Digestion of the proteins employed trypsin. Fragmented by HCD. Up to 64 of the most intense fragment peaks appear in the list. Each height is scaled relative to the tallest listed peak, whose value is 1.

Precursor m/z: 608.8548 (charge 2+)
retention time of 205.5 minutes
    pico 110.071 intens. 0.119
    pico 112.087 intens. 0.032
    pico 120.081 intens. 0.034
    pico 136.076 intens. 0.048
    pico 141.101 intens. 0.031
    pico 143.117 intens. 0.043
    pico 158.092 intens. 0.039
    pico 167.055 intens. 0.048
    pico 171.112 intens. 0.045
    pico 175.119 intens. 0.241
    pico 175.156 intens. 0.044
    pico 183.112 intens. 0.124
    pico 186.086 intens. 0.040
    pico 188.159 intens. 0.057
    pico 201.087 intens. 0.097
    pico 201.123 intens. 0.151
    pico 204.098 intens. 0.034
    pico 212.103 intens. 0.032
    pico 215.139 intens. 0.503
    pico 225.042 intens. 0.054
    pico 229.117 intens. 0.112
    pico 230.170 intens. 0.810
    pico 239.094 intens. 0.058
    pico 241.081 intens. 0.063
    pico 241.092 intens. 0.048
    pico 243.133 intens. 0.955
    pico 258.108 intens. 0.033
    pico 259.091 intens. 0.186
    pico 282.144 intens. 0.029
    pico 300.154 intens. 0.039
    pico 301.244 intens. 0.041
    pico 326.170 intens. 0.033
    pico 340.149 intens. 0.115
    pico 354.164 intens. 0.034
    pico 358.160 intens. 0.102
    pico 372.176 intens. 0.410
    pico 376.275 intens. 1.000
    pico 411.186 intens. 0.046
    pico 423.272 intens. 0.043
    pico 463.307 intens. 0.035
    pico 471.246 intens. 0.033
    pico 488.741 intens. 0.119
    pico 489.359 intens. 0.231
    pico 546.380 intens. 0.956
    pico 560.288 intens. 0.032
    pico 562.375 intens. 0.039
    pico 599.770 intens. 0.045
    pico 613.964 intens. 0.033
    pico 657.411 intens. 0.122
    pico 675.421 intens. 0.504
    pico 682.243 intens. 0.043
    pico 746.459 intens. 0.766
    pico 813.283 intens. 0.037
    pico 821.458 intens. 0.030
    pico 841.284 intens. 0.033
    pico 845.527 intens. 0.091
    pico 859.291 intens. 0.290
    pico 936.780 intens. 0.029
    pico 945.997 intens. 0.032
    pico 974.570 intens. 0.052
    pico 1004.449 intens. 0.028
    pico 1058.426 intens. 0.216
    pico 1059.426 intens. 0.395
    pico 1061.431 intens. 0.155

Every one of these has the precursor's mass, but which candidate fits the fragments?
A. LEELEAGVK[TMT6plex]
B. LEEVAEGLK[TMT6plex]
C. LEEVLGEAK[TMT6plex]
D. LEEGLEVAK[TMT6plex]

B
Series b and y, matched ions: 6 for A, 11 for B, 8 for C and 8 for D.

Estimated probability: 0.99
Matched peaks: 376.275 (y1), 546.380 (y3), 243.133 (b2), 230.170 (whole tag), 746.459 (y5), 675.421 (y4), 215.139 (a2), 372.176 (b3), 489.359 (y2), 259.091 (internal EE), 201.123 (internal EV-CO), 657.411 (y4-H2O), 340.149 (internal EEV-H2O), 229.117 (internal EV), 358.160 (internal EEV), 201.087 (internal AE), 845.527 (y6), 241.081 (internal EE-H2O), 974.570 (y7), 171.112 (internal VA), 423.272 (y6 2+), 143.117 (internal VA-CO), 300.154 (internal EVA), 354.164 (b3-H2O), 258.108 (internal AEG), 471.246 (b4), 282.144 (internal EVA-H2O)